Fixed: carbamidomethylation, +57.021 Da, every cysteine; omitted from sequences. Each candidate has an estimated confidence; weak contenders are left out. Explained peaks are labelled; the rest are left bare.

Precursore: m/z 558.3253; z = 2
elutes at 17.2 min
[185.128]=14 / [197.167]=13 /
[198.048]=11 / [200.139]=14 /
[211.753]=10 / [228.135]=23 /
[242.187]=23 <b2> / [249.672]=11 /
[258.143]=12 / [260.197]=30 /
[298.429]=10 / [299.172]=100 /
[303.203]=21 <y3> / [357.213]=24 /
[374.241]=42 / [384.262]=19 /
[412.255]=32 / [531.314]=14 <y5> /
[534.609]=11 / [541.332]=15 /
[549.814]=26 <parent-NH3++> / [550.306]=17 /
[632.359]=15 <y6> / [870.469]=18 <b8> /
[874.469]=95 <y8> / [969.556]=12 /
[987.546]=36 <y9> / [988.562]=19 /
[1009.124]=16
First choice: KINQTVEGVK (confidence 99%)
Calculated monoisotopic mass: 1114.6346 Da; Precursor error: +1.3 ppm; Matched intensity: 35%; Bond coverage: 6 of 9; From protein: Glycerol-3-phosphate dehydrogenase [NAD(P)+] (gpsA, O67555); Residues: 266-275; Taxon: Aquifex aeolicus; Neutral mass: 1114.636 Da; Order not fixed by the main ion series: N3-Q4, V6-E7, V9-K10

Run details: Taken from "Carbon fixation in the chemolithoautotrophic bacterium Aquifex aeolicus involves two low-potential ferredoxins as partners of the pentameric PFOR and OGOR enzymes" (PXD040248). The analysed material came from Aquifex aeolicus. Sample conditions: strain: VF5; material: cells; medium: SME mineral medium with H2/CO2 and thiosulfate; time: late exponential phase; extract: soluble fraction. The proteins had been digested by trypsin. Fragment spectra were generated by HCD and measured on Q Exactive.